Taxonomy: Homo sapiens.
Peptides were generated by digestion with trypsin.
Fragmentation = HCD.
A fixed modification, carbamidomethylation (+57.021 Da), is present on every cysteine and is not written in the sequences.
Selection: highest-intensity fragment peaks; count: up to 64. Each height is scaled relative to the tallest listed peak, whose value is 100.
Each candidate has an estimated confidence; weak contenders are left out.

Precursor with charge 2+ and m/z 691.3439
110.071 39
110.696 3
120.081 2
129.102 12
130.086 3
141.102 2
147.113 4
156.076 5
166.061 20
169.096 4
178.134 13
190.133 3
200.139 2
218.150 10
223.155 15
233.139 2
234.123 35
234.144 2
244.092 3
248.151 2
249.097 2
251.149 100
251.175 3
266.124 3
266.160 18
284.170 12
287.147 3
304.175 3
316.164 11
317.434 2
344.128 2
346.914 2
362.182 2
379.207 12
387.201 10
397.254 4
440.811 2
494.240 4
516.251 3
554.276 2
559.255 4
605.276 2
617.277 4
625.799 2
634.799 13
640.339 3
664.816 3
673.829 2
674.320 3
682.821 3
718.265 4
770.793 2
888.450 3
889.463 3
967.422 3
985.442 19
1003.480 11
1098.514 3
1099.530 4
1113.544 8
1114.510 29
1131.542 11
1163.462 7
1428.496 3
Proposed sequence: LHQDTFNQ[Deamidated]LHK - more likely than not, 75% / LHQDTFN[Deamidated]QLHK - less likely, 25%
These differ only in where the modification sits.
Neutral mass: 1380.673 Da
Annotated peaks for the first candidate: 147.113 -> y1+, 284.170 -> y2+, 397.254 -> y3+, 640.339 -> y5+, 888.450 -> y7+, 1003.480 -> y8+, 1131.542 -> y9+, 634.799 -> y10++, 251.149 -> b2+, 379.207 -> b3+, 494.240 -> b4+, 985.442 -> b8+, 1098.514 -> b9+, 129.102 -> y1-H2O+, 130.086 -> y1-NH3+, 266.160 -> y2-H2O+, 1113.544 -> y9-H2O+, 1114.510 -> y9-NH3+, 625.799 -> y10-H2O++, 233.139 -> b2-H2O+, 362.182 -> b3-NH3+, 967.422 -> b8-H2O+, 223.155 -> a2+, 682.821 -> precursor-NH3++, 244.092 -> internal-QD, 266.124 -> internal-HQ, 110.071 -> H immonium, 120.081 -> F immonium